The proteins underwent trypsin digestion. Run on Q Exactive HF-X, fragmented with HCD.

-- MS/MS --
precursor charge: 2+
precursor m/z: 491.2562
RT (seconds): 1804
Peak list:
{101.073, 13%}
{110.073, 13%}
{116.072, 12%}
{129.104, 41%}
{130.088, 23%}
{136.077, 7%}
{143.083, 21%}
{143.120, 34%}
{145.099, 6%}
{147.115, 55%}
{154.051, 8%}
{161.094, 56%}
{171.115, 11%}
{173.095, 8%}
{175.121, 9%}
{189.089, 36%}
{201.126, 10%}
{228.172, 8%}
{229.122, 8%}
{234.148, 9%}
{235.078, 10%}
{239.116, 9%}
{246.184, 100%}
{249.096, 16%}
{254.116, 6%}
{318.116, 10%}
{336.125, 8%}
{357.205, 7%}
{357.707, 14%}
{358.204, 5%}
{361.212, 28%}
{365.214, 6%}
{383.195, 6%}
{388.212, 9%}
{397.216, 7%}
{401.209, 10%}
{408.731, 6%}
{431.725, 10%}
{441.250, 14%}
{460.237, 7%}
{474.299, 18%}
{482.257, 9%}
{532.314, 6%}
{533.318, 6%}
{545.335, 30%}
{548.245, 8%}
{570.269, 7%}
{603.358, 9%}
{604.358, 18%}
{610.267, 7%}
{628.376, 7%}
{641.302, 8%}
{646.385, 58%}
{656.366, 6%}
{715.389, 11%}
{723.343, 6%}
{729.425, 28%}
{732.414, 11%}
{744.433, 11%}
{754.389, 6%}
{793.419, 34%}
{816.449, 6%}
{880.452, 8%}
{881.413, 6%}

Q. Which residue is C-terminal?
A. Residue: lysine (K).

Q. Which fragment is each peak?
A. {"129.104": "y1-H2O", "130.088": "y1-NH3", "145.099": "int TA-CO", "147.115": "y1", "161.094": "a2", "173.095": "int TA", "189.089": "b2", "201.126": "int ID-CO", "228.172": "y2-H2O", "229.122": "int ID", "235.078": "int SM[Oxidation]", "246.184": "y2", "249.096": "int M[Oxidation]T", "318.116": "b3-H2O", "336.125": "b3", "361.212": "y3", "365.214": "y7-CH4SO++", "388.212": "y7-H2O++", "397.216": "y7++", "401.209": "int TAID", "431.725": "y8-H2O++", "474.299": "y4", "545.335": "y5", "628.376": "y6-H2O", "646.385": "y6", "729.425": "y7-CH4SO", "793.419": "y7", "880.452": "y8"}

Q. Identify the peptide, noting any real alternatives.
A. TSM[Oxidation]TAIDVK (0.99)